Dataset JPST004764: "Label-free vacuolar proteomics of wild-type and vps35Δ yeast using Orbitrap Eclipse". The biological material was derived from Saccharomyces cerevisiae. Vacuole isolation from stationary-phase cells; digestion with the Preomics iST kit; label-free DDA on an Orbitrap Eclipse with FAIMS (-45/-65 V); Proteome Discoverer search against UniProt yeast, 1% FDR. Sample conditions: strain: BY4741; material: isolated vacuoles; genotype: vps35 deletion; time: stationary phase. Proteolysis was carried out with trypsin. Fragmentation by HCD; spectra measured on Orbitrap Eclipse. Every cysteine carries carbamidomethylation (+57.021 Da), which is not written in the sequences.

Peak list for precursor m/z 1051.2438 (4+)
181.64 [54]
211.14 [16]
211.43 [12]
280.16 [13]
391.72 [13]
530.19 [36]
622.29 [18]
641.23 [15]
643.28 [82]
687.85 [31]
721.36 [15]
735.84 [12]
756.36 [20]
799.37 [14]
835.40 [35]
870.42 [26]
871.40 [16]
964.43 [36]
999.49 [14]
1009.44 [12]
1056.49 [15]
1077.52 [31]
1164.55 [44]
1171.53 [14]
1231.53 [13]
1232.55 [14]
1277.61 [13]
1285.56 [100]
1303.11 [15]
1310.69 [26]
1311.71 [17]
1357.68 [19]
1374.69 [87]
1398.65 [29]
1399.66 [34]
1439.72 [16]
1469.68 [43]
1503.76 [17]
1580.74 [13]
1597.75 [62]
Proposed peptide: YILHIDDEGNDIAQPDMADLINTMEPLSLENVNDM[Oxidation]VK, probability 0.90
Modified residues: oxidation on M35
Mass error: -1.9 ppm
Explained intensity: 75%
Bond coverage: 14 of 36
From protein: V-type proton ATPase subunit a, Golgi isoform (STV1, P37296)
Residues: 85-121
Organism: Saccharomyces cerevisiae
Residues the ladder does not order: Y1-E8, N10-D11, P15-M24, P26-L27, N33-K37
Annotated peaks:
181.64 [54] <?>
211.14 [16] <internal PL>
211.43 [12] <?>
280.16 [13] <?>
391.72 [13] <?>
530.19 [36] <internal PDMAD>
622.29 [18] <y(5)>
641.23 [15] <?>
643.28 [82] <b(11)²⁺>
687.85 [31] <y(12)²⁺>
721.36 [15] <y(6)>
735.84 [12] <?>
756.36 [20] <?>
799.37 [14] <b(14)²⁺>
835.40 [35] <y(7)>
870.42 [26] <?>
871.40 [16] <?>
964.43 [36] <y(8)>
999.49 [14] <b(8)>
1009.44 [12] <?>
1056.49 [15] <b(9)>
1077.52 [31] <y(9)>
1164.55 [44] <y(10)>
1171.53 [14] <?>
1231.53 [13] <?>
1232.55 [14] <?>
1277.61 [13] <?>
1285.56 [100] <b(11)>
1303.11 [15] <y(23)²⁺>
1310.69 [26] <y(12)-CH4SO>
1311.71 [17] <?>
1357.68 [19] <y(12)-NH3>
1374.69 [87] <y(12)>
1398.65 [29] <b(12)>
1399.66 [34] <b(12) M+1>
1439.72 [16] <?>
1469.68 [43] <b(13)>
1503.76 [17] <y(13)>
1580.74 [13] <b(14)-NH3>
1597.75 [62] <b(14)>